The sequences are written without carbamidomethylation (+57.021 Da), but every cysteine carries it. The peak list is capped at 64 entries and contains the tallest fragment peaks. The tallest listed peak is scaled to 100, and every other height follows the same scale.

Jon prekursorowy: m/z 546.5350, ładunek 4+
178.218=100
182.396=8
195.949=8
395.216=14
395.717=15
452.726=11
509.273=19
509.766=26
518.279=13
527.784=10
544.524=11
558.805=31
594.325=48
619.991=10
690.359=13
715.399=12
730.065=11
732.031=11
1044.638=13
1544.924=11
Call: NPNAQQTK[+114.0429]AVLDLESERR (90%)
Formula: C89H151N31O33
Monoisotopic mass: 2182.1091 Da
Mass error: +0.8 ppm
Backbone bonds with an ion: 8 of 17
Protein: Helicase-like transcription factor (HLTF, Q14527)
Neutral mass: 2182.111 Da
Annotation: y6²⁺ 395.216 | y7²⁺ 452.726 | y8²⁺ 509.273 | y9²⁺ 558.805 | y10²⁺ 594.325 | y15³⁺ 619.991 | y17³⁺ 690.359 | y11²⁺ 715.399

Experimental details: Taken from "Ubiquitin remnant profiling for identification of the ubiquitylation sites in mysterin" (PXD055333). Sample organism: Homo sapiens. The sample: strain: HEK293T; material: cells; extract: K-ε-GG ubiquitin remnant peptide enrichment. Proteins were proteolysed with trypsin. Tandem mass spectra were obtained on Orbitrap Fusion Lumos by means of HCD fragmentation.